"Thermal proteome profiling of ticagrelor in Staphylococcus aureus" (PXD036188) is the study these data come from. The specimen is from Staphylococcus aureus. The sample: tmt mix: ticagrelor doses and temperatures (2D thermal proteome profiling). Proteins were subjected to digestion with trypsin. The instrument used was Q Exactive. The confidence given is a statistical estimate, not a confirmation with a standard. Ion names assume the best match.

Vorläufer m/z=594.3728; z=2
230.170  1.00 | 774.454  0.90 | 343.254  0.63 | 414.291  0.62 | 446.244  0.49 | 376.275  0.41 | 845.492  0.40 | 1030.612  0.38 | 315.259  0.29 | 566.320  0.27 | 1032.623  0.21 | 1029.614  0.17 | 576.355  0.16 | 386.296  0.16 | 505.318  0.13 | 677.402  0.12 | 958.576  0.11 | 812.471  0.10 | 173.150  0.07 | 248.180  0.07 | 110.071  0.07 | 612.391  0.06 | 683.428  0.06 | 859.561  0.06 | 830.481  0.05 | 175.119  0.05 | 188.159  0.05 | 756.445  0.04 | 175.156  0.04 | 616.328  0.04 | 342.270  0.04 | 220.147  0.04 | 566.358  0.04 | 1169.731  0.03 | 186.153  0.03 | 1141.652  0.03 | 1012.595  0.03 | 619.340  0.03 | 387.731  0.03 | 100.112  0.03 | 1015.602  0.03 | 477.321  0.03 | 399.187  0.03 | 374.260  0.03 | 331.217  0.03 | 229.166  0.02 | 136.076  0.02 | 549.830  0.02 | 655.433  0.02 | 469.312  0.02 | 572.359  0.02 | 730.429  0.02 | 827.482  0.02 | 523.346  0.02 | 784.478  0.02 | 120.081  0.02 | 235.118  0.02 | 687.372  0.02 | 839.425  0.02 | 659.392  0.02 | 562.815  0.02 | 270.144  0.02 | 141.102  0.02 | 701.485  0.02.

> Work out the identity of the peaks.
376.28: y1 +K[TMT6plex], 505.32: y2 +E, 576.36: y3 +A, 677.40: y4 +T, 774.45: y5 +P, 387.73: y5(2+), 845.49: y6 +A, 343.25: b1 +[TMT6plex]-L, 414.29: b2 +A, 612.39: b4 +PT, 683.43: b5 +A, 812.47: b6 +E, 659.39: y4-H2O, 756.45: y5-H2O, 827.48: y6-H2O, 315.26: a1, 386.30: a2, 655.43: a5, 784.48: a6, 270.14: int. APT, 399.19: int. PTAE, 230.17: tag ion

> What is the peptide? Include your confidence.
[TMT6plex]-LAPTAEK[TMT6plex]
Reliability: 99%

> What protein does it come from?
Translation initiation factor IF-3 (infC, P65139), residues 169 to 175.

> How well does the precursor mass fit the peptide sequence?
Theory gives m/z 594.3736; the error is then -1.4 ppm.

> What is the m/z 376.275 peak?
The ion at m/z 376.275 is y1, corresponding to the last residue (K), charge 1+.